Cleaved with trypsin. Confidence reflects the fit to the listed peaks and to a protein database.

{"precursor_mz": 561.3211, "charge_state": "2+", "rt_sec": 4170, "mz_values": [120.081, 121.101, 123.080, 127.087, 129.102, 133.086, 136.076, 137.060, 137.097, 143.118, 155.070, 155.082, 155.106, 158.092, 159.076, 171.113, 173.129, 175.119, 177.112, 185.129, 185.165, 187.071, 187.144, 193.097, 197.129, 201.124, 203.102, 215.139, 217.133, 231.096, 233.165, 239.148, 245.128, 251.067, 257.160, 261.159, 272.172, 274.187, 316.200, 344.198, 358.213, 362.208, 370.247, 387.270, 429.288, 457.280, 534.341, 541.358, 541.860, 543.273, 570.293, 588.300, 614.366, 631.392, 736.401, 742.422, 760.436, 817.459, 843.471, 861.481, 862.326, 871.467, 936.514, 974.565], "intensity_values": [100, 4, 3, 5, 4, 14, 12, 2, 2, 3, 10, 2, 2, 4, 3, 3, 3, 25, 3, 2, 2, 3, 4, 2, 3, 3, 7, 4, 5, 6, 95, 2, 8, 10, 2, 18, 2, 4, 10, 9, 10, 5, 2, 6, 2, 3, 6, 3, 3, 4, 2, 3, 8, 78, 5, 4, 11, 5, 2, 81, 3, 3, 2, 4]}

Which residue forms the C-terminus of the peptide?
R = arginine.

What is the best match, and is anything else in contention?
FITEPFLVR (99%)

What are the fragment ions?
  120.081 imm. F
  158.092 y1-NH3+
  175.119 y1+
  187.144 internal IT-CO
  197.129 internal IT-H2O
  203.102 internal TE-CO
  215.139 internal IT
  217.133 internal PF-CO
  231.096 internal TE
  233.165 a2+
  245.128 internal PF
  257.160 y2-NH3+
  261.159 b2+
  274.187 y2+
  316.200 y5++
  344.198 b3-H2O+
  358.213 internal PFL
  362.208 b3+
  370.247 y3-NH3+
  387.270 y3+
  457.280 internal PFLV
  534.341 y4+
  570.293 b5-H2O+
  588.300 b5+
  614.366 y5-NH3+
  631.392 y5+
  742.422 y6-H2O+
  760.436 y6+
  843.471 y7-H2O+
  861.481 y7+
  974.565 y8+